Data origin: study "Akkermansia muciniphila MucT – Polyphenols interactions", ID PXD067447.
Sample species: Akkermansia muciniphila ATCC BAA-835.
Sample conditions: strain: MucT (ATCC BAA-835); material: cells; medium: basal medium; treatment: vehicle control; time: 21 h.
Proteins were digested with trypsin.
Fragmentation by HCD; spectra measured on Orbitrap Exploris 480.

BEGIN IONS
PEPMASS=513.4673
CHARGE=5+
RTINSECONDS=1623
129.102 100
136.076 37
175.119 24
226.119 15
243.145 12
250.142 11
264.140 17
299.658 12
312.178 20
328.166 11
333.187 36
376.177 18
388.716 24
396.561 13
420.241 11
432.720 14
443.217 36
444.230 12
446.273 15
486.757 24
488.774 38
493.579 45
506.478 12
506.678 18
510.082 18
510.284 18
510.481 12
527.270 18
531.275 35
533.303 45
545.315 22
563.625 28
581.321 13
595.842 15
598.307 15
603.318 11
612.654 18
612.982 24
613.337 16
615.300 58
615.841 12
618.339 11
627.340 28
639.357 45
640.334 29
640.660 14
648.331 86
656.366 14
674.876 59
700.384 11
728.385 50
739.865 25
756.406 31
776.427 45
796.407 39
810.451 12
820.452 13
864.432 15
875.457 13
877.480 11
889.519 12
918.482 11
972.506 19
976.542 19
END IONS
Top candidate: RWTGGGIVDHRQDIPFTLAMHR [very strong]
Molecular formula: C113H175N37O30S
Monoisotopic mass: 2562.3026 Da
Precursor mass error: -1.0 ppm
Share of listed intensity explained: 32%
Protein: Lipoate-protein ligase A-like protein (Amuc_1526, B2ULG0)
Measured neutral mass: 2562.300 Da
Residues whose order the peaks leave open: R1-T3, V8-D13, L18-A19
Peak assignments: y1 = 175.119; y2 = 312.178; y3 = 443.217; b3 = 444.230; y8++ = 486.757; b13+++ = 493.579; b14+++ = 531.275; b15+++ = 563.625; b16+++ = 612.654; b16+++ isotope = 612.982; b6 = 615.300; y5 = 627.340; a7 = 700.384; b7 = 728.385; b13++ = 739.865; b14++ = 796.407; y7 = 875.457; y8 = 972.506
Likely co-fragmented peptide: NKFHALVNKYASTLSIKDSLSAR/5 at m/z 513.49, with b2 = 243.145; y3 = 333.187; y4 = 446.273; b4 = 527.270; y5 = 533.303; b5 = 598.307; y6 = 648.331; y7 = 776.427; y9 = 976.542